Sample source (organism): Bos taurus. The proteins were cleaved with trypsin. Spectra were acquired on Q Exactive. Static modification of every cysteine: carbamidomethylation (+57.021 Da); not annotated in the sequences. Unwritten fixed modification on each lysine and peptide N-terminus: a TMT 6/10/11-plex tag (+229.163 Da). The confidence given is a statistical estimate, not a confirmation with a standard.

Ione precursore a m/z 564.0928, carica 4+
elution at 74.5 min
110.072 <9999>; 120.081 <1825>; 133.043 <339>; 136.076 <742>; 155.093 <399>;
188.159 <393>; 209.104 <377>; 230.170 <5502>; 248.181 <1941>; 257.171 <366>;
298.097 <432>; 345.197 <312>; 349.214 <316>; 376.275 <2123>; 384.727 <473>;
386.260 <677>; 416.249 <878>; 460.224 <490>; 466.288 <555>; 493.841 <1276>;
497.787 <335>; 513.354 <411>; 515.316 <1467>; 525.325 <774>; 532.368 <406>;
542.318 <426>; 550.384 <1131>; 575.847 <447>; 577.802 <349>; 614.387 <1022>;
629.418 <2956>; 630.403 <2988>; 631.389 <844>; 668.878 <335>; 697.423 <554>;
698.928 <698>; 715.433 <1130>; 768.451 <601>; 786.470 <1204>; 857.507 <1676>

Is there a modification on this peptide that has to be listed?
None.

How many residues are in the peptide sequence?
14 residues.

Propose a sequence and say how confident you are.
1. WVVTAAHCIKPGVK, probability 99%

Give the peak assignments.
immonium H 110.072, immonium C(cam) 133.043, AH internal 209.104, whole tag 230.170, HC internal 298.097, y1 376.275, b1 416.249, y8 3+ 466.288, y5 2+ 493.841, b7 2+ 497.787, b2 515.316, y3 532.368, b10 3+ 542.318, y6 2+ 550.384, b8 2+ 577.802, b3 614.387, y4 629.418, y7 2+ 630.403, b4-H2O 697.423, y8 2+ 698.928, b4 715.433, b5 786.470, b6 857.507

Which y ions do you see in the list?
y1, y3, y4, y5, y6, y7 and y8.

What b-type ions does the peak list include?
b1, b2, b3, b4, b5, b6, b7, b8 and b10.